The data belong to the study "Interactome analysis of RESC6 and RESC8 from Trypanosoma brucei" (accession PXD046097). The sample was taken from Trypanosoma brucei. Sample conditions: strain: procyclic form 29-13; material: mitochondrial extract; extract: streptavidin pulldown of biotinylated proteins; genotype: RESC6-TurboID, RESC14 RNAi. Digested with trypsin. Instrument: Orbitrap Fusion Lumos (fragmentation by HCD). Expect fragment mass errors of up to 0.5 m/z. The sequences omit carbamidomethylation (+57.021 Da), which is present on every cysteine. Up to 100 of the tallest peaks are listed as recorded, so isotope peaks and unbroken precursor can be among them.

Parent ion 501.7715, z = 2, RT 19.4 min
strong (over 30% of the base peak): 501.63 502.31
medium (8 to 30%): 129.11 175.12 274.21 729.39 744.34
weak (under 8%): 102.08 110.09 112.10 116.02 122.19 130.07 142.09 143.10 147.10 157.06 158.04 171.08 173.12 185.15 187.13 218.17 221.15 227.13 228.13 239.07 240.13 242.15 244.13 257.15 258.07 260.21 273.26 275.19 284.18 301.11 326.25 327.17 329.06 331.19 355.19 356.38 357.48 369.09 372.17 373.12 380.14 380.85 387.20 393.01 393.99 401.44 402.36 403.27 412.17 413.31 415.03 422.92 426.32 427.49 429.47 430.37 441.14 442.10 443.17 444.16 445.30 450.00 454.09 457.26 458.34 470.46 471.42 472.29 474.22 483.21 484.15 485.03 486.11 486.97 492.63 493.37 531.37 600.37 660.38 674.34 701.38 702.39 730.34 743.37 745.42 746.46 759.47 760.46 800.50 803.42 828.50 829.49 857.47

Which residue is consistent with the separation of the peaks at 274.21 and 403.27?
It works out to 129.06, which fits glutamate (E) (residue mass 129.04).

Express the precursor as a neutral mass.
Neutral mass: 1001.528 Da; formula: (m/z − 1.00728) × 2.

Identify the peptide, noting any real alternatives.
* SRVEQEVR | 0.99

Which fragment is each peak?
| m/z | ion |
|---|---|
| 175.12 | y(1) |
| 227.13 | b(2)-NH3 |
| 244.13 | b(2) |
| 274.21 | y(2) |
| 326.25 | b(3)-NH3 |
| 403.27 | y(3) |
| 472.29 | b(4) |
| 492.63 | prec-H2O^2+ |
| 531.37 | y(4) |
| 600.37 | b(5) |
| 660.38 | y(5) |
| 729.39 | b(6) |
| 730.34 | b(6) isotope |
| 759.47 | y(6) |
| 760.46 | y(6) isotope |
| 828.50 | b(7) |
| 829.49 | b(7) isotope |

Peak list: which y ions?
y1, y2, y3, y4, y5 and y6.

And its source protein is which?
Methyltransferase domain-containing protein (Tb10.70.5080, Q38BY6), residues 613 to 620 (other genes whose proteins hold it: 1).

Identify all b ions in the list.
b2, b4, b5, b6 and b7.